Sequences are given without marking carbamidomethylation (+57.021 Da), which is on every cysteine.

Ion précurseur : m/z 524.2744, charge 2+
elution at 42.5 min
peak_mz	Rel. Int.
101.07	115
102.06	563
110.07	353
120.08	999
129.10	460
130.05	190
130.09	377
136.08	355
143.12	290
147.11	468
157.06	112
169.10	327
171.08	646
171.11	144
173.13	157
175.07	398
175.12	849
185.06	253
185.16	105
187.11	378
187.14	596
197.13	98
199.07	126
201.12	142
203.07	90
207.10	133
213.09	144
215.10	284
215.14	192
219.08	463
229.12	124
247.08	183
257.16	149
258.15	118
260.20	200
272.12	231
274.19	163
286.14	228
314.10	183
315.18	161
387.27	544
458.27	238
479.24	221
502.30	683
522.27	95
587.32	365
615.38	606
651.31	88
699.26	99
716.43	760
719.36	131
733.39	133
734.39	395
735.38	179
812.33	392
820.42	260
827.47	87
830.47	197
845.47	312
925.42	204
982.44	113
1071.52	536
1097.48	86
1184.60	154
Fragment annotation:
| m/z | ion |
|---|---|
| 102.06 | imm. E |
| 175.07 | a2 |
| 175.12 | y1 |
| 185.06 | b2-H2O |
| 203.07 | b2 |
| 257.16 | y2-NH3 |
| 274.19 | y2 |
| 314.10 | b3-H2O |
| 387.27 | y3 |
| 502.30 | y4 |
| 615.38 | y5 |
| 716.43 | y6 |
| 827.47 | y7-H2O |
| 845.47 | y7 |
Candidate peptides:
* DSETLDIVR, fairly confident, 90%
Chemical formula: C43H74N12O18; Theoretical neutral mass: 1046.5244 Da; Error: +9.4 ppm; Intensity explained: 31%; Bonds covered: 7 of 8; Order taken from the database: D1-S2

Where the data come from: Recorded for this sample: material: cell pellet. The peptides result from digestion with trypsin. Instrument used: Q Exactive.